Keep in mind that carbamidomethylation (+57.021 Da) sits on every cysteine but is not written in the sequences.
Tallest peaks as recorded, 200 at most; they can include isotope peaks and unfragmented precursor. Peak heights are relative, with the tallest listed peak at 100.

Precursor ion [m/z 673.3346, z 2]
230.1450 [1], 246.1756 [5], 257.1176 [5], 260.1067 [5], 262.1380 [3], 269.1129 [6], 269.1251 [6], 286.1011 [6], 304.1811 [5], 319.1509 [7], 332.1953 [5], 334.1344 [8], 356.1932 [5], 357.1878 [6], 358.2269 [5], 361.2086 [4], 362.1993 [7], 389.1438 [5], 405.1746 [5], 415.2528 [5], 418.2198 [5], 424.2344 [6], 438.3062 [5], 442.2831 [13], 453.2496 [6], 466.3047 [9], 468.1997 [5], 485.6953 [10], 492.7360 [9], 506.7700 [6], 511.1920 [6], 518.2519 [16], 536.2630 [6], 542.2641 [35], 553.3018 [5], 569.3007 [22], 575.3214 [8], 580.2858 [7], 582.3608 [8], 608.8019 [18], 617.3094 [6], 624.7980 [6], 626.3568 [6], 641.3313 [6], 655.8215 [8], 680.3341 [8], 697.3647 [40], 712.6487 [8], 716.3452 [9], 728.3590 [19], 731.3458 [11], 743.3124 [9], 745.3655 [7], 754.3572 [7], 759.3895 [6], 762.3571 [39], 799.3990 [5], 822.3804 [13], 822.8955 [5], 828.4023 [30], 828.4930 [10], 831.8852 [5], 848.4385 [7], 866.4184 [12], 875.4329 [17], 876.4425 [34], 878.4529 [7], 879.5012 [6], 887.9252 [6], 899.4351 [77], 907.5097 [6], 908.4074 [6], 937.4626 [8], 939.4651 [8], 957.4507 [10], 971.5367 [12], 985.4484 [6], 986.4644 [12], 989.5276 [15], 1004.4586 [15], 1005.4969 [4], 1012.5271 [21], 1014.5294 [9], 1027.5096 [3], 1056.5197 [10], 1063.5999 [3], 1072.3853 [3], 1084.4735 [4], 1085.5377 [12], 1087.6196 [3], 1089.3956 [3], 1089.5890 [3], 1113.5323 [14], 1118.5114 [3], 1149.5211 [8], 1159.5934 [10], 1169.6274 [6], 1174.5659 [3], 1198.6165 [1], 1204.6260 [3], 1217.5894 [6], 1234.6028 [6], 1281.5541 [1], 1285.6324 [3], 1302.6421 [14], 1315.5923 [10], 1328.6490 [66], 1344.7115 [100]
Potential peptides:
#1 EGFLAMQHAVDK, probability 0.99
Formula: C59H92N16O18S; Calculated monoisotopic mass: 1344.6496 Da; Intensity explained: 24%; Bond coverage: 9 of 11; Neutral mass: 1344.655 Da
Matched peaks:
262.1380,y2
332.1953,internal-FLA
334.1344,b3
361.2086,y3
468.1997,internal-AMQH
506.7700,y9++
518.2519,b5
569.3007,y5
608.8019,y11++
680.3341,y6-NH3
697.3647,y6
828.4023,y7
899.4351,y8
985.4484,b9
1012.5271,y9
1159.5934,y10
1198.6165,y11-H2O

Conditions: The sample originates from Mus musculus. Experimental condition: material: sperm from caudal epididymis; time: 8 weeks old; multiplexed genotypes: Tmem232 knockout and wild type. Proteins were cut into peptides with trypsin. Measured on timsTOF Pro. Note that fragments of known charge are reported as if singly charged.